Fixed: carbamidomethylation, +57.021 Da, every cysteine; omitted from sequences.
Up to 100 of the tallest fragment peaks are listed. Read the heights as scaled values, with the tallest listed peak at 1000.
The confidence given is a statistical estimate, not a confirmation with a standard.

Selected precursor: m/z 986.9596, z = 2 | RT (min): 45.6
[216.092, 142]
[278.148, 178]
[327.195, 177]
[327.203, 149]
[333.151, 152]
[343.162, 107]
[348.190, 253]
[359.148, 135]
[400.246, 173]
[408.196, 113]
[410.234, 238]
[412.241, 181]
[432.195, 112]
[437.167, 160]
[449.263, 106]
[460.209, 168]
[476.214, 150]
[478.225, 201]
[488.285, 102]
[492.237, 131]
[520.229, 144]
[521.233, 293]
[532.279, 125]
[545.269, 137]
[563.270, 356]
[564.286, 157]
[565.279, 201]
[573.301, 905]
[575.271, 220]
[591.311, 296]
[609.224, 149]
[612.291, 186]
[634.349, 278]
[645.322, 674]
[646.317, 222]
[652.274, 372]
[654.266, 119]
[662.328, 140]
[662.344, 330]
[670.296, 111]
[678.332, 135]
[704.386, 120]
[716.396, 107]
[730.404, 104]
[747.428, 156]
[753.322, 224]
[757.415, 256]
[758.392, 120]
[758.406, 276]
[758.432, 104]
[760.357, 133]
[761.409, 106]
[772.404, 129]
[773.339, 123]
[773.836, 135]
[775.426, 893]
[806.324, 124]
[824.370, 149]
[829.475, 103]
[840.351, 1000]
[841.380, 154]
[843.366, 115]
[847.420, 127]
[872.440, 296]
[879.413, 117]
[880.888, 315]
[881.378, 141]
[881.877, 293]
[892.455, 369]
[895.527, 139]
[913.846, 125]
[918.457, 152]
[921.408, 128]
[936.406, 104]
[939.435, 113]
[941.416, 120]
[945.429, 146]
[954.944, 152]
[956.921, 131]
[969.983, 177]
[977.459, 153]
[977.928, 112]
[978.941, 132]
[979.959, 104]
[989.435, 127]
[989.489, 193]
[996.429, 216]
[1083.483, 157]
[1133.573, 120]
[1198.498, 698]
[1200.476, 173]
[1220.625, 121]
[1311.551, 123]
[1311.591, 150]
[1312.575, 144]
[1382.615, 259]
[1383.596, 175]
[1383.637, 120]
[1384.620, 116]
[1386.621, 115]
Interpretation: LVNTYALDSGVSTMNEMK
P(correct): 99%
Mods: none; Precursor error: -11.9 ppm; Residues the ladder does not order: L1-V2, N15-E16, M17-K18
Peak identities: 278.148 y2, 521.233 y4, 652.274 y5, 753.322 y6, 840.351 y7, 939.435 y8, 996.429 y9, 1083.483 y10, 1198.498 y11, 1311.591 y12, 1382.615 y13, 773.339 y14^2, 880.888 y16^2, 327.203 b3, 591.311 b5, 662.344 b6, 775.426 b7, 1133.573 b11, 1220.625 b12, 921.408 y8-H2O, 410.234 b4-H2O, 573.301 b5-H2O, 645.322 b6-NH3, 757.415 b7-H2O, 758.406 b7-NH3, 872.440 b8-H2O, 634.349 a6, 348.190 internal YAL, 478.225 internal VNTY, 773.836 y14^2+i

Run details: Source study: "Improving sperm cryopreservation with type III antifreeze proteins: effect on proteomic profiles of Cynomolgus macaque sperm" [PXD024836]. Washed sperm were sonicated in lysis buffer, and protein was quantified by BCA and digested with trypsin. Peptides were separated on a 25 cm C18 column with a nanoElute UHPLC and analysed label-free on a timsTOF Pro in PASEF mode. The protein sample was treated with trypsin for digestion. For these measurements the instrument was timsTOF Pro.